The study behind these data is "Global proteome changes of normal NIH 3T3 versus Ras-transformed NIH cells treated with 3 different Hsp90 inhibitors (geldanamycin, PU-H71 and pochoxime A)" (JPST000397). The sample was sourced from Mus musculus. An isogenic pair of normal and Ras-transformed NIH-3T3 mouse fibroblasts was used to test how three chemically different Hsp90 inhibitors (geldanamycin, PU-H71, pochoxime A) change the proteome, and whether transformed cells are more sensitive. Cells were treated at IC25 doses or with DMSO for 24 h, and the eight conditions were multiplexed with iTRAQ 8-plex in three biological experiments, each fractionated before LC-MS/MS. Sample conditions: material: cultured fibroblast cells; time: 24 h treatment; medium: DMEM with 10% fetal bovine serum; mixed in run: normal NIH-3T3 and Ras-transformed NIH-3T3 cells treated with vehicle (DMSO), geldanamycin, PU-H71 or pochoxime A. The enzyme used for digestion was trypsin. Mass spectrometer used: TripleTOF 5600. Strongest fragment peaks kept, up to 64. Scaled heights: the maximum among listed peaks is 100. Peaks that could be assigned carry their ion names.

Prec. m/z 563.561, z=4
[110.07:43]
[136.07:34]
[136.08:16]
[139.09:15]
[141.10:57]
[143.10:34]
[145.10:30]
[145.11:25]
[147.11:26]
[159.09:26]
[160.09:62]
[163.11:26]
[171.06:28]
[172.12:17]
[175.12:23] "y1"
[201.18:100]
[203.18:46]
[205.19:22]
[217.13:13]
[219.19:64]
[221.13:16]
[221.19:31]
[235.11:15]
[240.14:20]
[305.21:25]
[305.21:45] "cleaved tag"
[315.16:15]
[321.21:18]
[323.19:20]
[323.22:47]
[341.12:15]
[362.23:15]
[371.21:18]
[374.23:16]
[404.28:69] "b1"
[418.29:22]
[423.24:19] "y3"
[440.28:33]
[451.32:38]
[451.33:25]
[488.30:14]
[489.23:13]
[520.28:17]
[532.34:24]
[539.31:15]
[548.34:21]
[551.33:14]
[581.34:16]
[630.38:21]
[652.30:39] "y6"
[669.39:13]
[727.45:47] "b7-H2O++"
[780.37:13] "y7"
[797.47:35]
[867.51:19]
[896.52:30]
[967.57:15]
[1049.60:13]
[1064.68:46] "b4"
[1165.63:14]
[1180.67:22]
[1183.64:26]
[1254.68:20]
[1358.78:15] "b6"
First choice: (itraq8)-VIK(itraq8)DFM(ox)IQGGDFTR (secure, 99%)
Elemental formula: C87[13C]14H163N25[15N]2O28S
Bonds covered: 7 of 13
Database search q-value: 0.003
Source protein: Peptidyl-prolyl cis-trans isomerase B (Ppib, P24369)
Observed mass: 2250.215 Da